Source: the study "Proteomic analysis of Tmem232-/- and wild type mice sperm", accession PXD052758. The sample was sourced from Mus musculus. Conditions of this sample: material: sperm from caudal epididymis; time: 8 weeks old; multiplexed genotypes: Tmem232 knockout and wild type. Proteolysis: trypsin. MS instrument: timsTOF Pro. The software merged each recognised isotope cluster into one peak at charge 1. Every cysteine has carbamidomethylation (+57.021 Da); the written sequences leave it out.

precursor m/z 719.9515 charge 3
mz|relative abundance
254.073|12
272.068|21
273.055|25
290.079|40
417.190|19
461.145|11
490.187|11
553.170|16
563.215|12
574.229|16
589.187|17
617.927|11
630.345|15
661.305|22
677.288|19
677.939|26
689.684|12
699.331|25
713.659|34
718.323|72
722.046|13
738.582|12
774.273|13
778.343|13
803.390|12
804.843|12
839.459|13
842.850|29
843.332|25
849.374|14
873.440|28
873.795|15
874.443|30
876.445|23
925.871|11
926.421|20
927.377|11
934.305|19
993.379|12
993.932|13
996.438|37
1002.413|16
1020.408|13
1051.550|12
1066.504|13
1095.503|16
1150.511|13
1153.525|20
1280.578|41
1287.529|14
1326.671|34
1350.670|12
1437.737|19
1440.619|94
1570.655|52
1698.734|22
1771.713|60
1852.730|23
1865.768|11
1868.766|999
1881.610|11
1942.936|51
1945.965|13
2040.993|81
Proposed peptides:
  ECPSDECGAGVFMGSHFDR: 99%
Chemical formula: C88H128N26O32S3
Precursor error: -1.1 ppm
Matched intensity: 60%
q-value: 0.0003
Protein match: Ubiquitin-ribosomal protein eS31 fusion protein (Rps27a, P62983)
Residues: 120-138
Measured neutral mass: 2156.833 Da
Stretches of unproven order: E1-C2, G8-G10, S15-R19
Explained peaks:
- 1868.766: y(17)
- 1440.619: y(13)
- 718.323: y(6)
- 1771.713: y(16)
- 1280.578: y(12)
- 290.079: b(2)
- 996.438: y(8)
- 842.850: y(15)^2
- 661.305: y(5)
- 272.068: b(2)-18
- 589.187: b(5)
- 1095.503: y(9)
- 849.374: y(7)
- 925.871: y(17)-18^2